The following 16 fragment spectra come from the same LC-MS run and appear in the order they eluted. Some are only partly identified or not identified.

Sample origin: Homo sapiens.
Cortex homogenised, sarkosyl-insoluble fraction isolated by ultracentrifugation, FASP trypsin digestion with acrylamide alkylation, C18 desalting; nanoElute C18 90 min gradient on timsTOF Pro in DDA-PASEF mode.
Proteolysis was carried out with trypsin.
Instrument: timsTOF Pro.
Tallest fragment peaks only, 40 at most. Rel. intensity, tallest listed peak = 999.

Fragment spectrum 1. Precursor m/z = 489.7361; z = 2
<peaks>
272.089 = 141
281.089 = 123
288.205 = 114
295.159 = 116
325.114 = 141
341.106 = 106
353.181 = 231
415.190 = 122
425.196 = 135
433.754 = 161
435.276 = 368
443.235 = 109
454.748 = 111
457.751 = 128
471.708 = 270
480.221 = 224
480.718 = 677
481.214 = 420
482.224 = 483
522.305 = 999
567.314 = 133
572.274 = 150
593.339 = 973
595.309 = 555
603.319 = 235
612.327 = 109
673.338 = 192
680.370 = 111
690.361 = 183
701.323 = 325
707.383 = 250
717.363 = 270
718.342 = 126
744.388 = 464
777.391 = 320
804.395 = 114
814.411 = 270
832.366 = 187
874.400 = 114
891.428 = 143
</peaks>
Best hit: SD(-h2o)SNASFLR
Probability correct: 65%
Other possibilities: S(-h2o)DSNASFLR (confidence 15%); SDS(-h2o)NASFLR (confidence 10%)
Labelled peaks, assuming the first:
<peaks>
272.089 = 141 b3
281.089 = 123 ?
288.205 = 114 y2
295.159 = 116 ?
325.114 = 141 ?
341.106 = 106 ?
353.181 = 231 ?
415.190 = 122 ?
425.196 = 135 ?
433.754 = 161 ?
435.276 = 368 y3
443.235 = 109 ?
454.748 = 111 ?
457.751 = 128 ?
471.708 = 270 ?
480.221 = 224 ?
480.718 = 677 ?
481.214 = 420 precursor-NH3^2
482.224 = 483 ?
522.305 = 999 y4
567.314 = 133 ?
572.274 = 150 ?
593.339 = 973 y5
595.309 = 555 ?
603.319 = 235 ?
612.327 = 109 ?
673.338 = 192 ?
680.370 = 111 ?
690.361 = 183 y6-NH3
701.323 = 325 ?
707.383 = 250 y6
717.363 = 270 ?
718.342 = 126 ?
744.388 = 464 ?
777.391 = 320 y7-NH3
804.395 = 114 ?
814.411 = 270 ?
832.366 = 187 ?
874.400 = 114 y8-NH3
891.428 = 143 y8
</peaks>

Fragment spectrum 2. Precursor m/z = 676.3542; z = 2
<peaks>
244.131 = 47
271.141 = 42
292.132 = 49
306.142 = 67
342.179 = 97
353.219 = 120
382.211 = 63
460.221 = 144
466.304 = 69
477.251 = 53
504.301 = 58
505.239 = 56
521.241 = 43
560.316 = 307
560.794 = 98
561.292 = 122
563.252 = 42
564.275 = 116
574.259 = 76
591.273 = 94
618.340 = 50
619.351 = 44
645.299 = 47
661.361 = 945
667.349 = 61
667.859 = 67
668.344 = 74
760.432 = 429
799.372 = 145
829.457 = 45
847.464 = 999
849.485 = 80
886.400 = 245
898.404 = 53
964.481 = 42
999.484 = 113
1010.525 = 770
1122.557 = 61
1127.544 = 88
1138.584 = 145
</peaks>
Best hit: AAAQYSVTGSAVAR
Probability correct: 90%
Labelled peaks:
<peaks>
244.131 = 47 ?
271.141 = 42 internal AAQ
292.132 = 49 ?
306.142 = 67 ?
342.179 = 97 b4
353.219 = 120 ?
382.211 = 63 ?
460.221 = 144 ?
466.304 = 69 ?
477.251 = 53 ?
504.301 = 58 ?
505.239 = 56 b5
521.241 = 43 ?
560.316 = 307 y6
560.794 = 98 y11-H2O^2
561.292 = 122 y11-H2O^2 M+1
563.252 = 42 ?
564.275 = 116 ?
574.259 = 76 b6-H2O
591.273 = 94 ?
618.340 = 50 ?
619.351 = 44 ?
645.299 = 47 ?
661.361 = 945 y7
667.349 = 61 precursor-H2O^2
667.859 = 67 ?
668.344 = 74 ?
760.432 = 429 y8
799.372 = 145 ?
829.457 = 45 y9-H2O
847.464 = 999 y9
849.485 = 80 ?
886.400 = 245 ?
898.404 = 53 ?
964.481 = 42 ?
999.484 = 113 ?
1010.525 = 770 y10
1122.557 = 61 ?
1127.544 = 88 ?
1138.584 = 145 y11
</peaks>

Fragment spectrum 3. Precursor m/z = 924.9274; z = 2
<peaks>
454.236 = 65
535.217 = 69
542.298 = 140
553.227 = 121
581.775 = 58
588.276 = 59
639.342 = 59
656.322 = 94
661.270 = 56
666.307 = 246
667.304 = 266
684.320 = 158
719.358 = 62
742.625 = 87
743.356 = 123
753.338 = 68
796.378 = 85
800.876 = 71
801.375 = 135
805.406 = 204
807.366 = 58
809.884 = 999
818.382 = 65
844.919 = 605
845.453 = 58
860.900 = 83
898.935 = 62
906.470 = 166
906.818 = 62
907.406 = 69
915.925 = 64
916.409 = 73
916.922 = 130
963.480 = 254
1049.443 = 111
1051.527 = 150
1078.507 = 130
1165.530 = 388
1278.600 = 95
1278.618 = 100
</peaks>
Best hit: ETPENLSN(deam)GTSSNVEAAK
Probability correct: 90%
Labelled peaks:
<peaks>
454.236 = 65 ?
535.217 = 69 ?
542.298 = 140 ?
553.227 = 121 b5-H2O
581.775 = 58 ?
588.276 = 59 ?
639.342 = 59 ?
656.322 = 94 a6
661.270 = 56 ?
666.307 = 246 b6-H2O
667.304 = 266 b6-NH3
684.320 = 158 b6
719.358 = 62 ?
742.625 = 87 ?
743.356 = 123 ?
753.338 = 68 b7-H2O
796.378 = 85 ?
800.876 = 71 y16-H2O^2
801.375 = 135 y16-NH3^2
805.406 = 204 y8
807.366 = 58 ?
809.884 = 999 y16^2
818.382 = 65 ?
844.919 = 605 ?
845.453 = 58 ?
860.900 = 83 ?
898.935 = 62 ?
906.470 = 166 y9
906.818 = 62 ?
907.406 = 69 ?
915.925 = 64 precursor-H2O^2
916.409 = 73 precursor-NH3^2
916.922 = 130 ?
963.480 = 254 y10
1049.443 = 111 ?
1051.527 = 150 ?
1078.507 = 130 y11
1165.530 = 388 y12
1278.600 = 95 ?
1278.618 = 100 y13
</peaks>

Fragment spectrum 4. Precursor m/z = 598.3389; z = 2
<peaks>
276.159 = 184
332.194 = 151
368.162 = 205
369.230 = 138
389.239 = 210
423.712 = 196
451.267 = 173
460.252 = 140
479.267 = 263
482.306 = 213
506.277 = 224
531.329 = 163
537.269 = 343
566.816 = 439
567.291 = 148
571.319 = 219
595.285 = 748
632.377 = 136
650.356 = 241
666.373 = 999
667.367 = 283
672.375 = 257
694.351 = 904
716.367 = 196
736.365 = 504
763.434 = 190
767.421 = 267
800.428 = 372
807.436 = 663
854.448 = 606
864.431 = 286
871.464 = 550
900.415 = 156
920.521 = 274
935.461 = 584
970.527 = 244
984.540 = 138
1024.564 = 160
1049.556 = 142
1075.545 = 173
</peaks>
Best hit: no peptide assigned

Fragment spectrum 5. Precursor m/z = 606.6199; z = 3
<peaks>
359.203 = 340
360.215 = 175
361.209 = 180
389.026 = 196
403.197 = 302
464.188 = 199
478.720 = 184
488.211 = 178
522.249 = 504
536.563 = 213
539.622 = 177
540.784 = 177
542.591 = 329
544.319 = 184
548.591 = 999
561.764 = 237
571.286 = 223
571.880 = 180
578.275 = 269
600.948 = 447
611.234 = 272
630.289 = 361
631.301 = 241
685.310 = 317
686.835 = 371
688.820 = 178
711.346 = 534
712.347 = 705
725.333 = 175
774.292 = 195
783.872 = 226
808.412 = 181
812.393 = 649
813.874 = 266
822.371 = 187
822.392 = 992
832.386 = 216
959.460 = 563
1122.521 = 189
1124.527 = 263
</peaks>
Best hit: SSPC(pam)IHYFTGT(-h2o)PDPSR
Probability correct: 85%
Labelled peaks:
<peaks>
359.203 = 340 y3
360.215 = 175 ?
361.209 = 180 ?
389.026 = 196 ?
403.197 = 302 ?
464.188 = 199 ?
478.720 = 184 ?
488.211 = 178 ?
522.249 = 504 internal PC(pam)IH
536.563 = 213 ?
539.622 = 177 ?
540.784 = 177 ?
542.591 = 329 ?
544.319 = 184 ?
548.591 = 999 y14^3
561.764 = 237 y10^2
571.286 = 223 y5
571.880 = 180 ?
578.275 = 269 ?
600.948 = 447 precursor-NH3^3
611.234 = 272 ?
630.289 = 361 y11^2
631.301 = 241 ?
685.310 = 317 internal PC(pam)IHY
686.835 = 371 y12^2
688.820 = 178 ?
711.346 = 534 y7
712.347 = 705 ?
725.333 = 175 ?
774.292 = 195 ?
783.872 = 226 ?
808.412 = 181 ?
812.393 = 649 y8
813.874 = 266 y14-NH3^2
822.371 = 187 b15^2
822.392 = 992 y14^2
832.386 = 216 internal PC(pam)IHYF
959.460 = 563 y9
1122.521 = 189 y10
1124.527 = 263 ?
</peaks>

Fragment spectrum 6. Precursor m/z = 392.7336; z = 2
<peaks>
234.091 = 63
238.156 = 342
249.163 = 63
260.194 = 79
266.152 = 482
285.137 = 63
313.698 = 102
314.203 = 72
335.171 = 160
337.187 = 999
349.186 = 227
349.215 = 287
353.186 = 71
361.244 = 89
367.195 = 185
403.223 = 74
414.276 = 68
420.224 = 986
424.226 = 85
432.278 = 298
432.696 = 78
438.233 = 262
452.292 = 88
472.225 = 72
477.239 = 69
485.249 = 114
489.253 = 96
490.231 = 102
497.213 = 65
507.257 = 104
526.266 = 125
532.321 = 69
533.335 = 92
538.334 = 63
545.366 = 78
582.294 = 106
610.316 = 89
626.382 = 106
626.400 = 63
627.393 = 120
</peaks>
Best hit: ASPPATLK
Probability correct: 95%
Labelled peaks:
<peaks>
234.091 = 63 ?
238.156 = 342 ?
249.163 = 63 ?
260.194 = 79 y2
266.152 = 482 ?
285.137 = 63 ?
313.698 = 102 y6^2
314.203 = 72 ?
335.171 = 160 b4-H2O
337.187 = 999 ?
349.186 = 227 ?
349.215 = 287 ?
353.186 = 71 b4
361.244 = 89 y3
367.195 = 185 ?
403.223 = 74 ?
414.276 = 68 y4-H2O
420.224 = 986 ?
424.226 = 85 b5
432.278 = 298 y4
432.696 = 78 ?
438.233 = 262 ?
452.292 = 88 ?
472.225 = 72 ?
477.239 = 69 ?
485.249 = 114 ?
489.253 = 96 ?
490.231 = 102 ?
497.213 = 65 ?
507.257 = 104 b6-H2O
526.266 = 125 ?
532.321 = 69 ?
533.335 = 92 ?
538.334 = 63 ?
545.366 = 78 ?
582.294 = 106 ?
610.316 = 89 ?
626.382 = 106 y6
626.400 = 63 ?
627.393 = 120 ?
</peaks>

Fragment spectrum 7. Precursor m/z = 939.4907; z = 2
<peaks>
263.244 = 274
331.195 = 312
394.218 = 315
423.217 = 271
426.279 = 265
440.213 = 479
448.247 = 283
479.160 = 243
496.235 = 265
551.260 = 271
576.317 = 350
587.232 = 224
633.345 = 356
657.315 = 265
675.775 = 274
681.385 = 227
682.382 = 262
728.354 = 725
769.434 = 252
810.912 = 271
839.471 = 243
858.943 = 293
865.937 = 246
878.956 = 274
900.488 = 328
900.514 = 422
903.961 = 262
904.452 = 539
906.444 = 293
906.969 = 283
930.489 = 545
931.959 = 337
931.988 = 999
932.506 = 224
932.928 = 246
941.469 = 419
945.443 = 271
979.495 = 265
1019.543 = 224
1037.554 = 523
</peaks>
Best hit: EALQSQALHATSQQPLR
Probability correct: 45%
Labelled peaks:
<peaks>
263.244 = 274 ?
331.195 = 312 ?
394.218 = 315 ?
423.217 = 271 ?
426.279 = 265 ?
440.213 = 479 ?
448.247 = 283 ?
479.160 = 243 ?
496.235 = 265 ?
551.260 = 271 ?
576.317 = 350 ?
587.232 = 224 ?
633.345 = 356 ?
657.315 = 265 b6
675.775 = 274 ?
681.385 = 227 ?
682.382 = 262 ?
728.354 = 725 b7
769.434 = 252 ?
810.912 = 271 ?
839.471 = 243 y15^2
858.943 = 293 ?
865.937 = 246 ?
878.956 = 274 ?
900.488 = 328 y8
900.514 = 422 ?
903.961 = 262 ?
904.452 = 539 ?
906.444 = 293 ?
906.969 = 283 ?
930.489 = 545 precursor-H2O^2
931.959 = 337 ?
931.988 = 999 ?
932.506 = 224 ?
932.928 = 246 ?
941.469 = 419 ?
945.443 = 271 ?
979.495 = 265 ?
1019.543 = 224 y9-H2O
1037.554 = 523 y9
</peaks>

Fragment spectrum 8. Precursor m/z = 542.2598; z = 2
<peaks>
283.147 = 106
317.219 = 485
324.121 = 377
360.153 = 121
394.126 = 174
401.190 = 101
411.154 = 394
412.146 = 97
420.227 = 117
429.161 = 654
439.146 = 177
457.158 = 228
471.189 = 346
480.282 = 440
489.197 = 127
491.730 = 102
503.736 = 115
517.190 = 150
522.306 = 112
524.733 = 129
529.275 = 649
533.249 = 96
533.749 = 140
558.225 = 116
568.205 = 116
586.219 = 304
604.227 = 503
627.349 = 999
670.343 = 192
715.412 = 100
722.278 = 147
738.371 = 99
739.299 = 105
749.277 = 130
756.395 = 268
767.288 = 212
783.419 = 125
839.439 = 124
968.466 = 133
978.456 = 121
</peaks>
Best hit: DET(-h2o)EFYLGK
Probability correct: 80%
Labelled peaks:
<peaks>
283.147 = 106 ?
317.219 = 485 y3
324.121 = 377 ?
360.153 = 121 ?
394.126 = 174 ?
401.190 = 101 ?
411.154 = 394 ?
412.146 = 97 ?
420.227 = 117 y7^2
429.161 = 654 a4
439.146 = 177 b4-H2O
457.158 = 228 b4
471.189 = 346 ?
480.282 = 440 y4
489.197 = 127 internal ET(-h2o)EF
491.730 = 102 ?
503.736 = 115 ?
517.190 = 150 ?
522.306 = 112 ?
524.733 = 129 ?
529.275 = 649 ?
533.249 = 96 precursor-H2O^2
533.749 = 140 precursor-NH3^2
558.225 = 116 ?
568.205 = 116 ?
586.219 = 304 b5-H2O
604.227 = 503 b5
627.349 = 999 y5
670.343 = 192 ?
715.412 = 100 ?
722.278 = 147 ?
738.371 = 99 ?
739.299 = 105 a6
749.277 = 130 b6-H2O
756.395 = 268 y6
767.288 = 212 b6
783.419 = 125 ?
839.439 = 124 y7
968.466 = 133 y8
978.456 = 121 ?
</peaks>

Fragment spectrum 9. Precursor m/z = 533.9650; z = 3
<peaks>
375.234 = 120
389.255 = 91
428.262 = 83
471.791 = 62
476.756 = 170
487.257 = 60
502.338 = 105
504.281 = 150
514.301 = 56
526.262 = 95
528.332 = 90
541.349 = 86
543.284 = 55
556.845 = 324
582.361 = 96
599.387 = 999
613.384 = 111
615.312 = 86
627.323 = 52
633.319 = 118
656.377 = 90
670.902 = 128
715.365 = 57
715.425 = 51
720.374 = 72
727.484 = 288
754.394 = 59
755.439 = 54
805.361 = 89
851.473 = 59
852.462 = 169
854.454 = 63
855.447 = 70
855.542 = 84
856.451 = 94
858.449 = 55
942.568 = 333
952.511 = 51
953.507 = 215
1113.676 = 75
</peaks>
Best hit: N(deam)GSDLGISQKPITIR
Probability correct: 85%
Other possibilities: NGSDLGISQKPITIR at M+1 (confidence 5%)
Labelled peaks, assuming the first:
<peaks>
375.234 = 120 ?
389.255 = 91 y3
428.262 = 83 ?
471.791 = 62 y8^2
476.756 = 170 ?
487.257 = 60 ?
502.338 = 105 y4
504.281 = 150 ?
514.301 = 56 ?
526.262 = 95 ?
528.332 = 90 y9^2
541.349 = 86 ?
543.284 = 55 ?
556.845 = 324 y10^2
582.361 = 96 y5-NH3
599.387 = 999 y5
613.384 = 111 y11^2
615.312 = 86 ?
627.323 = 52 ?
633.319 = 118 ?
656.377 = 90 ?
670.902 = 128 y12^2
715.365 = 57 ?
715.425 = 51 ?
720.374 = 72 ?
727.484 = 288 y6
754.394 = 59 ?
755.439 = 54 ?
805.361 = 89 ?
851.473 = 59 ?
852.462 = 169 ?
854.454 = 63 ?
855.447 = 70 ?
855.542 = 84 y7
856.451 = 94 ?
858.449 = 55 ?
942.568 = 333 y8
952.511 = 51 ?
953.507 = 215 ?
1113.676 = 75 ?
</peaks>

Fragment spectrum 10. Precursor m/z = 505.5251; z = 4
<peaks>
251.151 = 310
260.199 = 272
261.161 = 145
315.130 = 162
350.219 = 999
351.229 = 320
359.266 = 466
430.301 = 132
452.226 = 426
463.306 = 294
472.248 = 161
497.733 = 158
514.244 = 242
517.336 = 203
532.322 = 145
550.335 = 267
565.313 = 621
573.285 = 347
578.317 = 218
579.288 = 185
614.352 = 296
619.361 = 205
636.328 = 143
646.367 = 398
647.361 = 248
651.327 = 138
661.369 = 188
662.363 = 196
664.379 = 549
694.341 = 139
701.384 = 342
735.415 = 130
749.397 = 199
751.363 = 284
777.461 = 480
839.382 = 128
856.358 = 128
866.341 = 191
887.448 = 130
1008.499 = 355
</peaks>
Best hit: VIHLSNLPHSGYSD(-h2o)SAVLK
Probability correct: 70%
Other possibilities: VIHLSNLPHSGYS(-h2o)DSAVLK (confidence 15%)
Labelled peaks, assuming the first:
<peaks>
251.151 = 310 internal IH
260.199 = 272 y2
261.161 = 145 ?
315.130 = 162 ?
350.219 = 999 b3
351.229 = 320 ?
359.266 = 466 y3
430.301 = 132 y4
452.226 = 426 internal HLSN
463.306 = 294 b4
472.248 = 161 ?
497.733 = 158 ?
514.244 = 242 ?
517.336 = 203 y5
532.322 = 145 b5-H2O
550.335 = 267 b5
565.313 = 621 ?
573.285 = 347 y11^2
578.317 = 218 b11^2
579.288 = 185 ?
614.352 = 296 y6
619.361 = 205 ?
636.328 = 143 ?
646.367 = 398 b6-H2O
647.361 = 248 b6-NH3
651.327 = 138 ?
661.369 = 188 ?
662.363 = 196 ?
664.379 = 549 b6
694.341 = 139 ?
701.384 = 342 y7
735.415 = 130 ?
749.397 = 199 ?
751.363 = 284 ?
777.461 = 480 b7
839.382 = 128 ?
856.358 = 128 ?
866.341 = 191 ?
887.448 = 130 ?
1008.499 = 355 y10
</peaks>

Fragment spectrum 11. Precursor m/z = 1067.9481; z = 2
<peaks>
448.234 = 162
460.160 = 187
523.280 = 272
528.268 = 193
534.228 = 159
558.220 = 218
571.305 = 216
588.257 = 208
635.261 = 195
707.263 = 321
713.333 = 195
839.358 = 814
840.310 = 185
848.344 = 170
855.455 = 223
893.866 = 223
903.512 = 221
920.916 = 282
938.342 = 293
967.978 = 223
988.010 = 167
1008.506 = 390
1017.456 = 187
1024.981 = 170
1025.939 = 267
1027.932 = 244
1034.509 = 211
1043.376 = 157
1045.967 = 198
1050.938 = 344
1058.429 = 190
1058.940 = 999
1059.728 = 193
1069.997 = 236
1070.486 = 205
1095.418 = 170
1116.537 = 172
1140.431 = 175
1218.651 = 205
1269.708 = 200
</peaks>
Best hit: MTVDESGQLISC(triox)SMDDTVR
Probability correct: 35%
Labelled peaks:
<peaks>
448.234 = 162 ?
460.160 = 187 ?
523.280 = 272 ?
528.268 = 193 ?
534.228 = 159 ?
558.220 = 218 b5-H2O
571.305 = 216 ?
588.257 = 208 y5-NH3
635.261 = 195 ?
707.263 = 321 ?
713.333 = 195 ?
839.358 = 814 ?
840.310 = 185 ?
848.344 = 170 b8
855.455 = 223 ?
893.866 = 223 y16-NH3^2
903.512 = 221 ?
920.916 = 282 ?
938.342 = 293 ?
967.978 = 223 ?
988.010 = 167 ?
1008.506 = 390 ?
1017.456 = 187 ?
1024.981 = 170 ?
1025.939 = 267 ?
1027.932 = 244 ?
1034.509 = 211 ?
1043.376 = 157 y9-H2O
1045.967 = 198 ?
1050.938 = 344 ?
1058.429 = 190 ?
1058.940 = 999 precursor-H2O^2
1059.728 = 193 ?
1069.997 = 236 ?
1070.486 = 205 ?
1095.418 = 170 ?
1116.537 = 172 ?
1140.431 = 175 ?
1218.651 = 205 ?
1269.708 = 200 ?
</peaks>

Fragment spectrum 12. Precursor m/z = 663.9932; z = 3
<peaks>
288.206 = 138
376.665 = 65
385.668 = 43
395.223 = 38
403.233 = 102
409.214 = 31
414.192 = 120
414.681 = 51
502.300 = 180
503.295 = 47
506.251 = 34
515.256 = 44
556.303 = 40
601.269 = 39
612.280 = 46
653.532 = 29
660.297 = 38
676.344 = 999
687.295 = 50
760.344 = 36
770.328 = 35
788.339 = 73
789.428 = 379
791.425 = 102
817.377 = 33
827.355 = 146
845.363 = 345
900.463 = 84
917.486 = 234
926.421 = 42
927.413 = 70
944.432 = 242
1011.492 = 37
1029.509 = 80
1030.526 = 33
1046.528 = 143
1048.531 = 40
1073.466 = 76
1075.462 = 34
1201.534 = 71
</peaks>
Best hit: SPQTN(deam)GTTGVEQIC(pam)VDIR
Probability correct: 90%
Labelled peaks:
<peaks>
288.206 = 138 y2
376.665 = 65 ?
385.668 = 43 ?
395.223 = 38 y6^2
403.233 = 102 y3
409.214 = 31 ?
414.192 = 120 ?
414.681 = 51 ?
502.300 = 180 y4
503.295 = 47 ?
506.251 = 34 ?
515.256 = 44 y8-NH3^2
556.303 = 40 ?
601.269 = 39 ?
612.280 = 46 ?
653.532 = 29 ?
660.297 = 38 ?
676.344 = 999 y5
687.295 = 50 b7
760.344 = 36 a8
770.328 = 35 b8-H2O
788.339 = 73 b8
789.428 = 379 y6
791.425 = 102 ?
817.377 = 33 ?
827.355 = 146 b9-H2O
845.363 = 345 b9
900.463 = 84 y7-NH3
917.486 = 234 y7
926.421 = 42 b10-H2O
927.413 = 70 b10-NH3
944.432 = 242 b10
1011.492 = 37 ?
1029.509 = 80 y8-NH3
1030.526 = 33 ?
1046.528 = 143 y8
1048.531 = 40 ?
1073.466 = 76 b11
1075.462 = 34 ?
1201.534 = 71 b12
</peaks>

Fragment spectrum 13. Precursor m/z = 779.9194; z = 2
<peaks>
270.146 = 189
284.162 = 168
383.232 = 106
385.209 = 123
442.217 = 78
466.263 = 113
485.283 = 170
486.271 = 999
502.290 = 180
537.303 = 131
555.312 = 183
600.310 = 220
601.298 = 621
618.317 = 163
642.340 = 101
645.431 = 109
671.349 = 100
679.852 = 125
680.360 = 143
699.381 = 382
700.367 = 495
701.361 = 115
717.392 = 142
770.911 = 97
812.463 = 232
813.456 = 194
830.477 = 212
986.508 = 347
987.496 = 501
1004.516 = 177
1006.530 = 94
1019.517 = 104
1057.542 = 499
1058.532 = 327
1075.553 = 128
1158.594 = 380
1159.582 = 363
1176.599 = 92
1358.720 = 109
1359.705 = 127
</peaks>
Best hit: no peptide assigned

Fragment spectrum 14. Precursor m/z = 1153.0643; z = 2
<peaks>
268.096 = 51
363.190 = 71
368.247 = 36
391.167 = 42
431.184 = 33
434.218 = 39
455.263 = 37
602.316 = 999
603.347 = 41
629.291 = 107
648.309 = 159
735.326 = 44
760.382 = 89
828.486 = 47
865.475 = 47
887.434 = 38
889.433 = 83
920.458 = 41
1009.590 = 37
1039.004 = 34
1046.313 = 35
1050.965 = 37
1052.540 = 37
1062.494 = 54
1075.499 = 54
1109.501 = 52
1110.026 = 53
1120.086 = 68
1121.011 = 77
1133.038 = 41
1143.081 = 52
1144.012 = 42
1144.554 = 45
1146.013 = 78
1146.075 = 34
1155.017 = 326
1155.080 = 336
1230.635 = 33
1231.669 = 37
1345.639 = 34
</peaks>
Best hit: PYEGSILEADC(pam)DILIPAASEK
Probability correct: 90%
Labelled peaks:
<peaks>
268.096 = 51 ?
363.190 = 71 y3
368.247 = 36 ?
391.167 = 42 ?
431.184 = 33 ?
434.218 = 39 ?
455.263 = 37 ?
602.316 = 999 y6
603.347 = 41 ?
629.291 = 107 b6-H2O
648.309 = 159 ?
735.326 = 44 ?
760.382 = 89 b7
828.486 = 47 y8
865.475 = 47 ?
887.434 = 38 ?
889.433 = 83 b8
920.458 = 41 ?
1009.590 = 37 ?
1039.004 = 34 ?
1046.313 = 35 ?
1050.965 = 37 ?
1052.540 = 37 ?
1062.494 = 54 ?
1075.499 = 54 b10
1109.501 = 52 ?
1110.026 = 53 ?
1120.086 = 68 ?
1121.011 = 77 ?
1133.038 = 41 ?
1143.081 = 52 ?
1144.012 = 42 ?
1144.554 = 45 precursor-NH3^2
1146.013 = 78 ?
1146.075 = 34 ?
1155.017 = 326 ?
1155.080 = 336 ?
1230.635 = 33 y11
1231.669 = 37 ?
1345.639 = 34 ?
</peaks>

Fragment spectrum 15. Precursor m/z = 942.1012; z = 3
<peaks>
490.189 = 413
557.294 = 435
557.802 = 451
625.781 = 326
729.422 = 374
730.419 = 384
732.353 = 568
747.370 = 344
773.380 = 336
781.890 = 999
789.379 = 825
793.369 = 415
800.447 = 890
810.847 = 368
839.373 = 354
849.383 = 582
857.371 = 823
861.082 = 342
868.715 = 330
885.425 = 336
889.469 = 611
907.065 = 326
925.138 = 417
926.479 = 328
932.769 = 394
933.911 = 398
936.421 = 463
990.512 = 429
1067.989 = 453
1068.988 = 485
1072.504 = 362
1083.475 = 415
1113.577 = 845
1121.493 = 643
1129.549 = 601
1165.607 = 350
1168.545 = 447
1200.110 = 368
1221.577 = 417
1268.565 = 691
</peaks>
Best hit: GDGPYSLVAVINSAQDAPSEAPTEVGVK and an iron(III) ion in place of three protons (+52.911 Da), position not fixed by the fragments
Probability correct: 40%
Labelled peaks:
<peaks>
490.189 = 413 b5
557.294 = 435 y11^2
557.802 = 451 ?
625.781 = 326 ?
729.422 = 374 y7
730.419 = 384 ?
732.353 = 568 ?
747.370 = 344 ?
773.380 = 336 ?
781.890 = 999 ?
789.379 = 825 b8
793.369 = 415 ?
800.447 = 890 y8
810.847 = 368 y16-H2O^2
839.373 = 354 ?
849.383 = 582 ?
857.371 = 823 ?
861.082 = 342 ?
868.715 = 330 ?
885.425 = 336 ?
889.469 = 611 ?
907.065 = 326 ?
925.138 = 417 ?
926.479 = 328 ?
932.769 = 394 ?
933.911 = 398 ?
936.421 = 463 precursor-NH3^3
990.512 = 429 ?
1067.989 = 453 y21^2
1068.988 = 485 ?
1072.504 = 362 ?
1083.475 = 415 ?
1113.577 = 845 y11
1121.493 = 643 ?
1129.549 = 601 ?
1165.607 = 350 ?
1168.545 = 447 ?
1200.110 = 368 ?
1221.577 = 417 ?
1268.565 = 691 ?
</peaks>

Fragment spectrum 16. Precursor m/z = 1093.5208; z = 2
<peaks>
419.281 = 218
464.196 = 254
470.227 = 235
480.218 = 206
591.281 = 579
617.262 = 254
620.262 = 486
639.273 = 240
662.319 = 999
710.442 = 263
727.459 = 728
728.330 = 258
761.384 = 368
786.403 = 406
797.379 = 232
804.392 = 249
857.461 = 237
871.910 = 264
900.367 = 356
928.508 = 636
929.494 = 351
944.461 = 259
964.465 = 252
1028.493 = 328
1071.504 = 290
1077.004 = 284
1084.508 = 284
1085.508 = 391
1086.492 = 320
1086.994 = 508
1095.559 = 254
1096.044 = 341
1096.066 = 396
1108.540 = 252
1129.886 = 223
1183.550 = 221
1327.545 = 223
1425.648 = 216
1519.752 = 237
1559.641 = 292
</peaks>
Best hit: not identified